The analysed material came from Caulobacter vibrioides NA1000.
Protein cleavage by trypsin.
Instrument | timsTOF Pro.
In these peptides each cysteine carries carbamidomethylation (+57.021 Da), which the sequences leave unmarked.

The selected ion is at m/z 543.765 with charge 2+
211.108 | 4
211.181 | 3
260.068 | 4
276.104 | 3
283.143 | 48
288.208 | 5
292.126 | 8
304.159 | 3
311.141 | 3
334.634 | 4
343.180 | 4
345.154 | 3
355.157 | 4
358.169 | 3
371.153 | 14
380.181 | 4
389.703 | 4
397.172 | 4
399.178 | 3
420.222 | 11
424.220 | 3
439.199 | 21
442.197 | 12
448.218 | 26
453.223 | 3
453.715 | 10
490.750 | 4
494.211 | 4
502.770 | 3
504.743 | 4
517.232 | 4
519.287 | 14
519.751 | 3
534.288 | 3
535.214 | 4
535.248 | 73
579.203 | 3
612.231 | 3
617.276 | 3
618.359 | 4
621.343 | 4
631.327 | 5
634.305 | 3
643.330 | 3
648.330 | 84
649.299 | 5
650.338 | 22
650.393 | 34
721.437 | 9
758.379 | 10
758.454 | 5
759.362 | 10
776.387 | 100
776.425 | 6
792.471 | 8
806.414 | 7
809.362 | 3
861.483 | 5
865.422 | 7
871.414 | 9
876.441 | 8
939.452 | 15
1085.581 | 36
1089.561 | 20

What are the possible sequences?
FYQLSSEGR, probability 0.99

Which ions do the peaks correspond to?
448.22 is y4 | 535.25 is y5 | 648.33 is y6 | 776.39 is y7 | 939.45 is y8 | 311.14 is b2 | 439.20 is b3 | 517.23 is y5-H2O | 758.38 is y7-H2O | 759.36 is y7-NH3 | 380.18 is y7-NH3++ | 283.14 is a2

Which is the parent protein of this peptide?
PadR-family transcriptional regulator (CCNA_03064, A0A0H3CBB0), residues 80 to 88.

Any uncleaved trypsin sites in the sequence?
Missed cleavages: none.